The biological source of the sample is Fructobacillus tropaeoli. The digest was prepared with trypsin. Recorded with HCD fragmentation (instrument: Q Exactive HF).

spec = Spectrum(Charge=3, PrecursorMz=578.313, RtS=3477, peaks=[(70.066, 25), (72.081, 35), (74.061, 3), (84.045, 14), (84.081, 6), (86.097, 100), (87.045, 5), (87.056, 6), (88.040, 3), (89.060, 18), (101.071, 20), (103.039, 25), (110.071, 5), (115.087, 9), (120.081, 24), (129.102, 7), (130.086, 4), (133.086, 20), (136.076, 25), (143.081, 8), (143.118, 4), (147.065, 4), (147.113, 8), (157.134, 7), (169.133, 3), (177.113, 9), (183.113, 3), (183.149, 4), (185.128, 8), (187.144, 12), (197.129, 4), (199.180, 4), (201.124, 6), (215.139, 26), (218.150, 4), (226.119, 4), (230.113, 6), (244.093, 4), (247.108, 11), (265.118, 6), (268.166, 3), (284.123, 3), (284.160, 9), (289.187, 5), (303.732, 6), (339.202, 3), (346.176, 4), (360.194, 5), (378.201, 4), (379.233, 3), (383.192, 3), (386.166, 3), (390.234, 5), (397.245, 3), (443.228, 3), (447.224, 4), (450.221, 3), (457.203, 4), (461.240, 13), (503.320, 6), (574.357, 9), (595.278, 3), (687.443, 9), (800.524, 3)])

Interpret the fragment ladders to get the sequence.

Precursor at m/z 578.313 and 3+, hence neutral mass 1731.917 Da.

Series: y; read from: C-terminus; start: water plus a proton (19.018):
y1 147.113: +128.095 = K
y2 218.150: +71.037 = A
y3 289.187: +71.037 = A
y4 390.234: +101.047 = T
y5 503.320: +113.086 = L/I
y6 574.357: +71.037 = A
y7 687.443: +113.086 = L/I
y8 800.524: +113.081 = L/I
MH+ - last y ion: 932.40 = unidentified residues

b-ion series, N-terminus onward, starting at 1.007 (a proton):
b2 143.081: +142.074 = maybe A + A
b4 386.166: +243.085 = a gap consistent with D + Q, or E + N, or G + W
b5 457.203: +71.037 = A

Between the cleavages of b 457.203 and y 800.524, by the precursor mass: 476.20 = unidentified residues

So far the sequence reads [142.074 Da][243.085 Da]A[476.20 Da]LLALTAAK, with masses in place of the unread parts. L = Leu or Ile.

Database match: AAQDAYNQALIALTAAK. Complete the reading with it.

142.074: AA, 142.074 by calculation
243.085: QD, 243.086 by calculation
476.20: YNQA, 476.202 by calculation
The whole peptide comes to 1731.916 Da, against 1731.917 measured.

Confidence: 99%
Explained peaks: 86.10 -> immonium L/I, 136.08 -> immonium Y, 101.07 -> immonium Q, 84.05 -> immonium Q-NH3, 115.09 -> a2+, 574.36 -> y6+, 687.44 -> y7+, 147.11 -> y1+, 143.08 -> b2+, 129.10 -> y1-H2O+, 87.06 -> immonium N, 201.12 -> y2-NH3+, 84.08 -> immonium K-NH3, 503.32 -> y5+, 390.23 -> y4+, 289.19 -> y3+, 218.15 -> y2+, 130.09 -> y1-NH3+, 457.20 -> b5+, 74.06 -> y1++, 88.04 -> immonium D, 800.52 -> y8+, 386.17 -> b4+